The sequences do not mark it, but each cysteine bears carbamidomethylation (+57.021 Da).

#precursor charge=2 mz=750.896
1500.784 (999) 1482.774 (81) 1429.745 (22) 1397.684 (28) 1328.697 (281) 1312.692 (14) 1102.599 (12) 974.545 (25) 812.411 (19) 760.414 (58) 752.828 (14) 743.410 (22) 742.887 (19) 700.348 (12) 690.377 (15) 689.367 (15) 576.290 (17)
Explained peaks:
ion	m/z
y4	576.290
y5 +L	689.367
y6 +A	760.414
y7 +K(hib)	974.545
y8 +Q	1102.599
y10 +PE	1328.697
y11 +T	1429.745
b7	812.411
precursor	1500.784
Candidates, best first:
* ATPEQK(hib)ALTYHR (prob. 90%)
Theoretical neutral mass: 1499.7732 Da; Matched intensity: 88%; Backbone bonds with an ion: 7 of 11; Protein match: Glutathione hydrolase 1 proenzyme (Ggt1, Q60928); Protein's organism: Mus musculus; Observed mass: 1499.777 Da; Specificity: one end was not made by the enzyme; Residues whose order the peaks leave open: P3-E4, T9-R12

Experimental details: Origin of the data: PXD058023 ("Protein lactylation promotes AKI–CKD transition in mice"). Sample: Mus musculus. The study asks whether protein lactylation drives the transition from acute kidney injury to chronic kidney disease in mice. Severe and moderate ischemic AKI models (35 or 25 min bilateral renal ischemia) were compared, and the lactylome of kidney tissue was profiled over time after injury. Experimental condition: material: kidney. Proteins were digested with trypsin. Acquisition instrument: timsTOF Pro. Note that fragments of known charge are reported as if singly charged.